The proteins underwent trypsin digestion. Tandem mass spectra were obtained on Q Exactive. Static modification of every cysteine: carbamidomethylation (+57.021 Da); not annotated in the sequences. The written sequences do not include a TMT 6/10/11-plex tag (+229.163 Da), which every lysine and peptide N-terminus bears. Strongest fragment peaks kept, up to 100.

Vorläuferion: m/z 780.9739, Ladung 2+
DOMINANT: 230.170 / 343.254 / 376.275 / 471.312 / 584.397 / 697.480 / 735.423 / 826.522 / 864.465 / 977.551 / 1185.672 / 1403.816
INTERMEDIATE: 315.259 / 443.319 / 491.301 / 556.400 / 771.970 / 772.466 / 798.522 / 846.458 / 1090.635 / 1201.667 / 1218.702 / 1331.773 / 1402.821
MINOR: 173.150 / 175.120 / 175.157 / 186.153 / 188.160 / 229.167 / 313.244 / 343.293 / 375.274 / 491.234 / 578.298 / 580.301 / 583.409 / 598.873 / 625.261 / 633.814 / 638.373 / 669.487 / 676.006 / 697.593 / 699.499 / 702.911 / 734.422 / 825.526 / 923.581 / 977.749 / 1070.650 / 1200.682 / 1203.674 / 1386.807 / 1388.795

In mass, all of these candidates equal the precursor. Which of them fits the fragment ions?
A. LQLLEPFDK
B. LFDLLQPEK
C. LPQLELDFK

Option A, LQLLEPFDK.

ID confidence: 0.99
Peaks accounted for: tag ion (230.17); a1 (315.26); b1 (343.25); y1 (376.28); a2 (443.32); b2 (471.31); y2 (491.30); a3 (556.40); b3 (584.40); y3 (638.37); a4 (669.49); b4 (697.48); y4 (735.42); prec-H2O++ (771.97); prec-NH3++ (772.47); b5 (826.52); y5-H2O (846.46); y5 (864.47); b6 (923.58); y6 (977.55); b7 (1070.65); y7 (1090.64); b8 (1185.67); y8-H2O (1200.68); y8-NH3 (1201.67); y8 (1218.70)